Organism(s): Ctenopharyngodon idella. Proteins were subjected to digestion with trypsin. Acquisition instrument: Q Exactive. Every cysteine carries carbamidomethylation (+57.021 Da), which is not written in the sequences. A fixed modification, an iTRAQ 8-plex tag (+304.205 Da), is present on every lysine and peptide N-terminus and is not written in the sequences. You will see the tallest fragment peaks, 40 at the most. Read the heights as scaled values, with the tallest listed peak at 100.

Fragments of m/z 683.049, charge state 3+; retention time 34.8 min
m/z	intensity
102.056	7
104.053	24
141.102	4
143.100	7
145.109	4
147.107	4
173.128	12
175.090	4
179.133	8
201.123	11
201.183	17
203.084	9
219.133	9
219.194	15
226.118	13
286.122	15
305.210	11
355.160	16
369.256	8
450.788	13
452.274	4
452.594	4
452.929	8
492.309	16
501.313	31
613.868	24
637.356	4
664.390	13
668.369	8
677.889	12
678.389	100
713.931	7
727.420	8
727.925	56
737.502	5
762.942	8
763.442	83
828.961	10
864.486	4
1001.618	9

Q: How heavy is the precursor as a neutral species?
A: 2046.125 Da, the result of (m/z minus 1.00728) times 3.

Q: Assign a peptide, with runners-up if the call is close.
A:
* KYTPQEVAMATVT [0.99]

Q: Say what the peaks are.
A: {"102.056": "y1-H2O", "104.053": "imm M", "175.090": "internal AM-CO", "201.123": "y2-H2O", "203.084": "internal AM", "219.133": "y2", "226.118": "internal PQ", "305.210": "intact tag", "355.160": "internal PQE", "369.256": "b1++", "450.788": "b2++", "492.309": "b3-H2O++", "501.313": "b3++", "613.868": "b5++", "678.389": "b6++", "727.925": "b7++", "737.502": "b1", "763.442": "b8++", "828.961": "b9++", "864.486": "b10++", "1001.618": "b3"}

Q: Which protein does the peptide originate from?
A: Fructose-bisphosphate aldolase (A0A161BXA8), residues 243 to 255.

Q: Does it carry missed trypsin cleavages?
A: The number of missed sites is 1: after K1.

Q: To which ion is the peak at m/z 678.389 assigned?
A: That's b6++ at m/z 678.389, in other words the first 6 residues (KYTPQE), charge 2+.

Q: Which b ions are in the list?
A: b1, b2, b3, b5, b6, b7, b8, b9 and b10.